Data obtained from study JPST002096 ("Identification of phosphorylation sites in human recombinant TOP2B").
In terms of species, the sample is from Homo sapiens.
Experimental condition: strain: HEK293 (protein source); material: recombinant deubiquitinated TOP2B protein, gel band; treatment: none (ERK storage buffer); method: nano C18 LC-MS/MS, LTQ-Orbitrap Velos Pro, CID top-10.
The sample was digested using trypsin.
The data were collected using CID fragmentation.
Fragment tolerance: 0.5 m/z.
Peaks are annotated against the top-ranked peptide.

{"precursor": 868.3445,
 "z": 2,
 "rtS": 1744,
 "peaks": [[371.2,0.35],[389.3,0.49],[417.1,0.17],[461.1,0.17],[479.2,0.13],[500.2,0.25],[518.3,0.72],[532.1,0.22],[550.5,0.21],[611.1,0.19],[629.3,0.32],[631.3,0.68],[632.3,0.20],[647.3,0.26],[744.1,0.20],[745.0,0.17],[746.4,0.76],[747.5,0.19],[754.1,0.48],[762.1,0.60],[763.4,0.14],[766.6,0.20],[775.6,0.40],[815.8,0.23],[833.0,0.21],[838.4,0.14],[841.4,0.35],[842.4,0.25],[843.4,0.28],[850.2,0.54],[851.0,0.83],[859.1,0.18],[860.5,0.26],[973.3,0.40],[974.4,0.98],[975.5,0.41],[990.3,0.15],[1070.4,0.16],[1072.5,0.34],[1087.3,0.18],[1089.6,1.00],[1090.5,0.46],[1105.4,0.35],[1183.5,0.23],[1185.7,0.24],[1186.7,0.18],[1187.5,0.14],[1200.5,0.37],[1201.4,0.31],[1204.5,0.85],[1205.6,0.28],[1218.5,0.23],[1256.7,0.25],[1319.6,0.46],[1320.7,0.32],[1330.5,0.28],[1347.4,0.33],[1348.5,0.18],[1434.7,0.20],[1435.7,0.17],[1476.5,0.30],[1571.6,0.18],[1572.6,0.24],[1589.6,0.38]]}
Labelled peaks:
1089.6	y9
974.4	y8
1204.5	y10
746.4	y6
518.3	y4
631.3	y5
762.1	b7
389.3	y3
1319.6	y11
1090.5	y9 isotope
975.5	y8 isotope
775.6	y13(2+)
973.3	b9-NH3
1589.6	b14
1105.4	b10
1347.4	b12
629.3	b6-H2O
1320.7	y11 isotope
1476.5	b13
1330.5	b12-NH3
1205.6	y10 isotope
843.4	y7-NH3
647.3	b6
860.5	y7
1572.6	b14-NH3
1218.5	b11
532.1	b5
833.0	y14(2+)
632.3	y5 isotope
1434.7	y12
744.1	b7-H2O
747.5	y6 isotope
1087.3	b10-H2O
1571.6	b14-H2O
1348.5	b12 isotope
417.1	b4
1435.7	y12 isotope
990.3	b9
Leading candidate: ADDDDDDNNDLEELK, near certain
Modifications: none; Molecular formula: C67H102N18O36; Calculated mass: 1734.6704 Da; Error: +2.3 ppm; Matched intensity: 67%; Bonds covered: 14 of 14